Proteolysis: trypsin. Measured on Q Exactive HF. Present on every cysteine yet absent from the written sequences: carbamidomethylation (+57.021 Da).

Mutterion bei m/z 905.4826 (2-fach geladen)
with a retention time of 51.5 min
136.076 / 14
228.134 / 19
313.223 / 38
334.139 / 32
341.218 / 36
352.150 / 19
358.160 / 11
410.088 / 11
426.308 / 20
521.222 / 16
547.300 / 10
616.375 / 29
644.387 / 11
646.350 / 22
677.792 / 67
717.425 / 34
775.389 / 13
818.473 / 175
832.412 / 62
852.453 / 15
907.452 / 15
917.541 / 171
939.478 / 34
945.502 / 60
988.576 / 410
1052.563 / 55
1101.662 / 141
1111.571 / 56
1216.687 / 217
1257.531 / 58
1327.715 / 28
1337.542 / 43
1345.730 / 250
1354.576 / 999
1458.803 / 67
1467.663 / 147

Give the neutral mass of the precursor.
That works out to 1808.951 Da: (m/z − 1.00728) × 2.

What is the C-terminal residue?
The residue is arginine (R).

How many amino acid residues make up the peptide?
Length: 17 residues.

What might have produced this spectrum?
TSYLEDIAVTTGATLVR [secure, 99%]

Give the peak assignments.
* 136.076 = Imm-Y
* 334.139 = b3-H2O
* 352.150 = b3
* 358.160 = int LED
* 521.222 = int YLED
* 616.375 = y6
* 717.425 = y7
* 818.473 = y8
* 917.541 = y9
* 988.576 = y10
* 1101.662 = y11
* 1216.687 = y12
* 1327.715 = y13-H2O
* 1345.730 = y13
* 1458.803 = y14

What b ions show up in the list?
b3.

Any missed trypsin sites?
No missed sites.